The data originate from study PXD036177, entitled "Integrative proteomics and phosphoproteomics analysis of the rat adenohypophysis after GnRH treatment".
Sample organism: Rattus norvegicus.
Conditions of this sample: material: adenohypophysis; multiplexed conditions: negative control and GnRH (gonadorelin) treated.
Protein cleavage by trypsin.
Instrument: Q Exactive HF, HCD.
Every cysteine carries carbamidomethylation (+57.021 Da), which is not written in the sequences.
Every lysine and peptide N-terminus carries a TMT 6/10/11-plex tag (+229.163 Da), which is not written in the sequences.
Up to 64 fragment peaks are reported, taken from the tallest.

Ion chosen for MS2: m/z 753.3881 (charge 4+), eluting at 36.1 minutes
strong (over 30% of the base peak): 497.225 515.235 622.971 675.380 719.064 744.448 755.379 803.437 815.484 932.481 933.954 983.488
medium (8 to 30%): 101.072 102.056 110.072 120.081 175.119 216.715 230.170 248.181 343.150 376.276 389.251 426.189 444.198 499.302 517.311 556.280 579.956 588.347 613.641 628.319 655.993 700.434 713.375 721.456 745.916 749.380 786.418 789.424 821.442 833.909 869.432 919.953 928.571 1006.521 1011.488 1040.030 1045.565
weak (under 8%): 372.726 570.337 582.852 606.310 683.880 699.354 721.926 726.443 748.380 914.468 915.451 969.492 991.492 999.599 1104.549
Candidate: DVGCSGLHRPQTEAEVLEQSAQTLR
Match confidence: near certain
Monoisotopic mass: 3009.5141 Da
Precursor mass error: +3.1 ppm
Intensity explained: 49%
Bond coverage: 13 of 24
Observed mass: 3009.523 Da
Interpreted peaks:
175.119: y1
389.251: y3
517.311: y4
588.347: y5
675.380: y6
803.437: y7
932.481: y8
1045.565: y9
628.319: y22^4+
606.310: b9^2+
833.909: b13^2+
556.280: b13^3+
869.432: b14^2+
579.956: b14^3+
933.954: b15^2+
622.971: b15^3+
983.488: b16^2+
655.993: b16^3+
1040.030: b17^2+
1104.549: b18^2+
499.302: y4-18
570.337: y5-18
786.418: y7-17
914.468: y8-18
915.451: y8-17
101.072: imm. Q
102.056: imm. E
110.072: imm. H
230.170: cleaved tag